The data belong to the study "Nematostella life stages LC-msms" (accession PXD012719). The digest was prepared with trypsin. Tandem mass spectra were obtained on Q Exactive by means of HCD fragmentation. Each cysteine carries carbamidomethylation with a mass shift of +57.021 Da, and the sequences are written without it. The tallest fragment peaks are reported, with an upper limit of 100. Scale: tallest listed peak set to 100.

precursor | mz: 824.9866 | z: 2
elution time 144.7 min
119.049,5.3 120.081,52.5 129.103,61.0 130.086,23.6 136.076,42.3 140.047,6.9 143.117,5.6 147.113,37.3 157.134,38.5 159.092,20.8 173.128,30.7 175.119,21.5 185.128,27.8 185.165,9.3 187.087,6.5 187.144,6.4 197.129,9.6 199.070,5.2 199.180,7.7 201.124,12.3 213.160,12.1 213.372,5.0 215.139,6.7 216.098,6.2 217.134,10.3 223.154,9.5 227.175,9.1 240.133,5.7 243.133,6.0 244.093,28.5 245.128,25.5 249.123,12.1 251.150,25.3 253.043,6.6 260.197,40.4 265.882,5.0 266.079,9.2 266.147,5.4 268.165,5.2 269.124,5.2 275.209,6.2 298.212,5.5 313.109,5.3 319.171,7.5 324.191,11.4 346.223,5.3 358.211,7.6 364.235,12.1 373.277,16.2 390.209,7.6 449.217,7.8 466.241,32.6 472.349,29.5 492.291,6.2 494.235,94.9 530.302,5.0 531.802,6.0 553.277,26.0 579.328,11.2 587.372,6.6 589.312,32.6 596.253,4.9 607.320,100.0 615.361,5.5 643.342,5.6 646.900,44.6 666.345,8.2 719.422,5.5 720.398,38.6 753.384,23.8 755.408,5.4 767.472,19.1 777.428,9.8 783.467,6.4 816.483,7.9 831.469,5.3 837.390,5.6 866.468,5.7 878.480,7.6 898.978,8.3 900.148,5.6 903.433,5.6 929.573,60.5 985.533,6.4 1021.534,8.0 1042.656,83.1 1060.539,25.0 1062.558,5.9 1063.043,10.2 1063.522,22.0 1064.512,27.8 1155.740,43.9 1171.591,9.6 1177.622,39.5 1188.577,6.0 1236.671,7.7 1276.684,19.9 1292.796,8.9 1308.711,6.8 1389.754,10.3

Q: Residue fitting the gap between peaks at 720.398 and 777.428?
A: The gap amounts to 57.030; the matching residue is glycine (G) at residue mass 57.021.

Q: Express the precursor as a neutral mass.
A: 1647.959 Da, obtained as 2 × (m/z − 1.00728).

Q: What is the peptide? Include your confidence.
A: DGALHIIGTLADVLLK
Reliability: confident, 99%

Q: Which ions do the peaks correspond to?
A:
607.320 → b6
494.235 → b5
1042.656 → y10
129.103 → y1-H2O
929.573 → y9
646.900 → y12²⁺
1155.740 → y11
260.197 → y2
1177.622 → b12
720.398 → b7
157.134 → int(AL-CO)
147.113 → y1
466.241 → a5
589.312 → b12²⁺
472.349 → y4
244.093 → b3
185.128 → int(AL)
251.150 → int(LH)
130.086 → y1-NH3
1276.684 → b13
767.472 → y15²⁺
373.277 → y3
213.160 → int(VL)
364.235 → int(LHI)
579.328 → a6
1389.754 → b14
777.428 → b8
197.129 → int(TL-H2O)
223.154 → int(LH-CO)
185.165 → int(VL-CO)
227.175 → int(II)
1292.796 → y12
816.483 → parent-NH3²⁺
199.180 → int(II-CO)
878.480 → b9
215.139 → int(TL)
587.372 → y5
187.144 → int(TL-CO)
216.098 → a3
531.802 → b11²⁺

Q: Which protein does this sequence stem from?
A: Importin N-terminal domain-containing protein (NEMVEDRAFT_v1g177781, A7RH01), residues 391 to 406.

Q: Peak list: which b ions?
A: b3, b5, b6, b7, b8, b9, b11, b12, b13 and b14.